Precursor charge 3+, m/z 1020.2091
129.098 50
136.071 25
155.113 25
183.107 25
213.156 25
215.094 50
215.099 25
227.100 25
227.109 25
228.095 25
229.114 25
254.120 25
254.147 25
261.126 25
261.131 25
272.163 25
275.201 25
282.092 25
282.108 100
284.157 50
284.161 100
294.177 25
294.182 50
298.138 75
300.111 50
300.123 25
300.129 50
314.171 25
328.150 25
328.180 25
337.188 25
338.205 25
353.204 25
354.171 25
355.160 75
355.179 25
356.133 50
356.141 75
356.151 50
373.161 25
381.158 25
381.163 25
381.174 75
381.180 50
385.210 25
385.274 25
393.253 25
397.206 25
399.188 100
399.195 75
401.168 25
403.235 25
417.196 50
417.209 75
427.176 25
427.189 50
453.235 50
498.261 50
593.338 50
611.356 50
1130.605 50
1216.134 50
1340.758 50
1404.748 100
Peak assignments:
294.182 → y2 +FK
393.253 → y3 +V
1404.748 → y12
215.099 → b2 +VD
417.196 → b4 +TT
298.138 → b3-H2O
399.188 → b4-H2O
498.261 → b5-H2O
Possible sequences:
  VDTTVLGLTPEEAAEKPYIASM(+15.99)GIYVFK (0.60)
Neutral mass: 3057.605 Da

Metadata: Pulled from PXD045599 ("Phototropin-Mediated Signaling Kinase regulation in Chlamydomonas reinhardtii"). Sample from Chlamydomonas reinhardtii. Digestion of the proteins employed trypsin. Instrument of acquisition: TripleTOF 5600.